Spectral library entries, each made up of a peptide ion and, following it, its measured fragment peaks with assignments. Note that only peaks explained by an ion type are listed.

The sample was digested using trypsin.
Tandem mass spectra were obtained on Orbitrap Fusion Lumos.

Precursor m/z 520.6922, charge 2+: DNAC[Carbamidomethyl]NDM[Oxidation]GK
```text
mz: 129.102 | y: 100 | ion: y1-H2O+
mz: 130.086 | y: 30 | ion: y1-NH3+
mz: 147.113 | y: 89 | ion: y1+
mz: 230.076 | y: 76 | ion: b2+
mz: 283.103 | y: 24 | ion: b3-H2O+
mz: 284.087 | y: 26 | ion: b3-NH3+
mz: 301.115 | y: 51 | ion: b3+
mz: 580.238 | y: 56 | ion: y5+
mz: 740.272 | y: 31 | ion: y6+
mz: 747.308 | y: 40 | ion: y7-CH4SO+
mz: 811.304 | y: 29 | ion: y7+
```
Confidence in the match: 0.99